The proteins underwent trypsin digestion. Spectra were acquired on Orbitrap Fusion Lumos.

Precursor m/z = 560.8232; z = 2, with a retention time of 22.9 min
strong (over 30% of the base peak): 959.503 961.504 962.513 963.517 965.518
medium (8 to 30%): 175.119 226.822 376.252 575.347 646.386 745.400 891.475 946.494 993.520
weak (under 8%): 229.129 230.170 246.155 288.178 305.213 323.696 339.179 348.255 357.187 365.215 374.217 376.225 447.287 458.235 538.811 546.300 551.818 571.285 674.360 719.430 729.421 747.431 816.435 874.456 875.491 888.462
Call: [TMTpro]-AAQATQAR
Confidence: confident, 99%
Mods: a TMTpro tag on the N-terminus; Elemental formula: C40[13C]7H82N14[15N]2O15; Mass error: -0.2 ppm; Intensity explained: 20%; Cleavages seen: 7 of 7; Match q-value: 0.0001; Measured neutral mass: 1119.632 Da
Peak identities: y1 = 175.119, y2 = 246.155, y3 = 374.217, y5 = 546.300, y6 = 674.360, y7 = 745.400, b1 = 376.252, b2 = 447.287, b3 = 575.347, b4 = 646.386, b5 = 747.431, b6 = 875.491, y2-NH3 = 229.129, y3-NH3 = 357.187, y4-NH3 = 458.235, b5-H2O = 729.421, a1 = 348.255, precursor-H2O²⁺ = 551.818, tag ion = 305.213